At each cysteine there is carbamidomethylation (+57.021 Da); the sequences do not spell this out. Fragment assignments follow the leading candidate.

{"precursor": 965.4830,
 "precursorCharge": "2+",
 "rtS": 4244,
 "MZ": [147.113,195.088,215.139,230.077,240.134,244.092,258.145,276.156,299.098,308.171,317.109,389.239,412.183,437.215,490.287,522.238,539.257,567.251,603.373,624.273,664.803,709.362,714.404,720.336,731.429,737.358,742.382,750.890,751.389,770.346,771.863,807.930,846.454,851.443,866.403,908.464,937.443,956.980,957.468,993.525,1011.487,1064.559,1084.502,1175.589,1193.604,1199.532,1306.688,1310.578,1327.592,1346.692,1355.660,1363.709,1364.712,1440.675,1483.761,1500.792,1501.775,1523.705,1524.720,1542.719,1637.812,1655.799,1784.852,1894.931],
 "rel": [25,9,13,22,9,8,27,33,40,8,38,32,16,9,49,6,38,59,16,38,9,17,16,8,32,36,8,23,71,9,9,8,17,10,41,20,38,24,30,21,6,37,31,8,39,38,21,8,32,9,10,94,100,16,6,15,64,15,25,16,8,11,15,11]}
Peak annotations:
- 147.113: y1
- 276.156: y2
- 389.239: y3
- 490.287: y4
- 603.373: y5
- 731.429: y6
- 846.454: y7
- 993.525: y8
- 1064.559: y9
- 1193.604: y10
- 1306.688: y11
- 1363.709: y12
- 750.890: y13²⁺
- 230.077: b2
- 317.109: b3
- 567.251: b5
- 624.273: b6
- 737.358: b7
- 866.403: b8
- 937.443: b9
- 1084.502: b10
- 1199.532: b11
- 1327.592: b12
- 1440.675: b13
- 258.145: y2-H2O
- 714.404: y6-NH3
- 1175.589: y10-H2O
- 1346.692: y12-NH3
- 299.098: b3-H2O
- 412.183: b4-H2O
- 720.336: b7-NH3
- 1523.705: b14-H2O
- 539.257: a5
- 709.362: a7
- 195.088: HG internal
- 215.139: LT internal
- 244.092: DQ internal
- 308.171: LHG internal
- 437.215: HGLE internal
- 1364.712: y12 isotope
- 1524.720: b14-H2O isotope
Peptide matches:
#1 DNSLHGLEAFDQLTLEK (confident, 99%)
Monoisotopic mass: 1928.9480 Da | Intensity explained: 76% | Backbone bonds with an ion: 15 of 16 | Protein's organism: Sordaria macrospora | Neutral mass: 1928.951 Da | Order not shown by the fragments: D1-N2

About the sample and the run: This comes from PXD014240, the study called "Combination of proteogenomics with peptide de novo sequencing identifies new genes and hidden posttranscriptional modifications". Taxonomy: Sordaria macrospora. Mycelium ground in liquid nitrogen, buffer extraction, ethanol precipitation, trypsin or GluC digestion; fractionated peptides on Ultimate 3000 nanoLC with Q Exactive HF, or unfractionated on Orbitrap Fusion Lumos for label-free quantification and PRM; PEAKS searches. Sample conditions: strain: R19027 (wild type); genotype: wild type; genome: PRJNA391581; material: mycelium; time: 7 days; medium: BMM liquid medium; method: trypsin digestion, pH 8. Protease used: trypsin.